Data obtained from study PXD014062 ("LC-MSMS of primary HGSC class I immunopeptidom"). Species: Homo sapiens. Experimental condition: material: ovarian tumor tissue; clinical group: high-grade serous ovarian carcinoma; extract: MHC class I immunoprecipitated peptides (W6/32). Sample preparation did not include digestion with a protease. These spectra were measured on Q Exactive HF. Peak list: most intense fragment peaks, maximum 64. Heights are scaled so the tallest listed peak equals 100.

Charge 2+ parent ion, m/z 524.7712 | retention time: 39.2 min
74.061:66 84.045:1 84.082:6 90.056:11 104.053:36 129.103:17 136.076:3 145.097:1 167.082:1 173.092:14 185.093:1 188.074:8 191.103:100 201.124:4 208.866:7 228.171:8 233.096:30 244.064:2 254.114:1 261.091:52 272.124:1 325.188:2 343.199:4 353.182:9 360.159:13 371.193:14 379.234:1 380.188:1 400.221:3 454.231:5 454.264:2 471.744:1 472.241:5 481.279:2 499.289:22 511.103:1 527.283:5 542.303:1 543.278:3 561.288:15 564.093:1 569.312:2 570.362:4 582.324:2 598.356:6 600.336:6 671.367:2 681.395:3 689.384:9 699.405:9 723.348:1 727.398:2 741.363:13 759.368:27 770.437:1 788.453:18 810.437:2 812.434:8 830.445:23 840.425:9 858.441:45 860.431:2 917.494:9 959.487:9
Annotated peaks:
- imm(T), 74.06
- imm(E-H2O), 84.05
- imm(K-NH3), 84.08
- y(1), 90.06
- imm(M), 104.05
- int. PS-H2O, 167.08
- y(2)-H2O, 173.09
- int. PS, 185.09
- y(2), 191.10
- int. VT, 201.12
- int. VK, 228.17
- a(2), 233.10
- int. PSS-H2O, 254.11
- b(2), 261.09
- int. PSS, 272.12
- b(3), 360.16
- int. PSSV, 371.19
- b(7)^2+, 380.19
- int. KPSS, 400.22
- int. EVKP, 454.26
- int. PSSVT, 472.24
- y(6)-H2O, 543.28
- y(6), 561.29
- y(7)-H2O, 671.37
- y(7), 689.38
- b(7)-H2O, 741.36
- b(7), 759.37
- y(8)-H2O, 770.44
- y(8), 788.45
- a(8), 830.45
- b(8)-H2O, 840.43
- b(8), 858.44
- y(9), 917.49
- b(9), 959.49
Candidate: MEVKPSSVTA
Posterior probability: 0.99
Modifications: none | Theoretical neutral mass: 1047.5270 Da | Precursor error: +0.8 ppm | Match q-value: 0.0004 | Protein's organism: Homo sapiens | Observed mass: 1047.528 Da | Order not shown by the fragments: P5-S7